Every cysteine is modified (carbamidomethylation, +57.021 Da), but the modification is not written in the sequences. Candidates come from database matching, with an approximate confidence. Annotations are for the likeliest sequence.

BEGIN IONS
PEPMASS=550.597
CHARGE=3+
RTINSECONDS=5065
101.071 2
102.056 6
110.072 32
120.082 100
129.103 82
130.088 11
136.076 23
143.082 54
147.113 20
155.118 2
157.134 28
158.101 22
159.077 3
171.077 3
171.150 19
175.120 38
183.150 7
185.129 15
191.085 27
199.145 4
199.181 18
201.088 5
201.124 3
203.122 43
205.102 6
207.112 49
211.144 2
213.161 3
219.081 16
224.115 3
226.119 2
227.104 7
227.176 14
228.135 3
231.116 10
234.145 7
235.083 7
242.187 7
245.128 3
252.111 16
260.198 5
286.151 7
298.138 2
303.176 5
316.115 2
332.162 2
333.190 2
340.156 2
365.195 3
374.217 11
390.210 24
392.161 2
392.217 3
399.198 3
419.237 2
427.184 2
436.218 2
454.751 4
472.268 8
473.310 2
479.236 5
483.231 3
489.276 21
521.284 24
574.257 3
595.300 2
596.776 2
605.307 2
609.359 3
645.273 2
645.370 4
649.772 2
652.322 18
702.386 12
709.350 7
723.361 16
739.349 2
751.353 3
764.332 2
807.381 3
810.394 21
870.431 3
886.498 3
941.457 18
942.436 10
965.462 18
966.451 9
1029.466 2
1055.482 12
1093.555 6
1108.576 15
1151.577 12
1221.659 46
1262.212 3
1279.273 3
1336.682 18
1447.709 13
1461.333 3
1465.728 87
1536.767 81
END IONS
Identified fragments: 175.120 y1 | 303.176 y2 | 374.217 y3 | 521.284 y4 | 652.322 y5 | 723.361 y6 | 810.394 y7 | 1055.482 y9 | 596.776 y10^2 | 231.116 b2 | 595.300 b5 | 709.350 b6 | 286.151 y2-17 | 645.273 y11-17^2 | 751.353 y13-17^2 | 203.122 a2 | 365.195 INH internal | 479.236 INHN internal | 101.071 Imm-Q | 110.072 Imm-H | 120.082 Imm-F
Ranking:
* MVINHNMSAMFAQR (prob. 99%)
Modifications: none | Formula: C69H112N22O19S3 | Theoretical neutral mass: 1648.7636 Da | Measured neutral mass: 1648.769 Da | Residues whose order the peaks leave open: M1-V2, I3-N4

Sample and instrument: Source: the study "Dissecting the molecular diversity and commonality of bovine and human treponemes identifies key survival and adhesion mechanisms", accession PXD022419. Recorded for this sample: organism: Treponema sp. T19; material: cell pellet. The digest was prepared with trypsin. The experiment used Q Exactive as its mass spectrometer.